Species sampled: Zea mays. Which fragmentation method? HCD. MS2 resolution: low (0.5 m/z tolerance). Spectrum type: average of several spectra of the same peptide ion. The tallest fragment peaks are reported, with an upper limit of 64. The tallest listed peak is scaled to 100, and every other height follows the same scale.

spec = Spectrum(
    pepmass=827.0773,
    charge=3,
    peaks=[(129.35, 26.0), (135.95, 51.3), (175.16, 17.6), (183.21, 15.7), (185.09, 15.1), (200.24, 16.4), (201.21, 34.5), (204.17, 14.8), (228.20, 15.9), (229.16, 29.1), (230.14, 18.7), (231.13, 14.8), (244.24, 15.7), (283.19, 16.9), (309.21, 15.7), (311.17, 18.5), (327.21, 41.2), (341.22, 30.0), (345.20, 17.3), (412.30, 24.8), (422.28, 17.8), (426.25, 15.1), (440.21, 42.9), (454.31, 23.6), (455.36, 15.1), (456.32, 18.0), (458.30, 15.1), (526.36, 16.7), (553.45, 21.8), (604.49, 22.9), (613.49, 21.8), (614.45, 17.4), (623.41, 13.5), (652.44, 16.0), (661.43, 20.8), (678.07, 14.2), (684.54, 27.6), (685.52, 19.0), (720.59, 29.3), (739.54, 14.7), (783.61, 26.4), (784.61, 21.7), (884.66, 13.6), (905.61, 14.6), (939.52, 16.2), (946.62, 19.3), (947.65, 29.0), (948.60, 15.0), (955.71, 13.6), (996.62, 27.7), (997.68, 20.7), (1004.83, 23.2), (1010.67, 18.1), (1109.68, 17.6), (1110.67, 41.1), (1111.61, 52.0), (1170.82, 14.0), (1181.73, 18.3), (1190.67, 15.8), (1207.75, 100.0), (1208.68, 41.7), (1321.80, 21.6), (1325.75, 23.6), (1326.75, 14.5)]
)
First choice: ETNLLVYEYM(+15.99)PNGSLGEVLHGK - confident
PTMs: oxidation on M10; Matched intensity: 41%; Order not shown by the fragments: E1-N3, L5-V6, Y7-Y9, S14-L15, G16-E17, G21-K22
Annotation:
1207.75,y12
135.95,imm Y
440.21,b4-H2O
1208.68,y12 M+1
327.21,b3-H2O
1110.67,y11
341.22,y3
996.62,y10
454.31,y4
604.49,y12^2+
553.45,y5
997.68,y10 M+1
345.20,b3
939.52,y9
652.44,b6-H2O
1190.67,y12-NH3
458.30,b4
204.17,y2
739.54,y7
905.61,y16^2+
678.07,y13^2+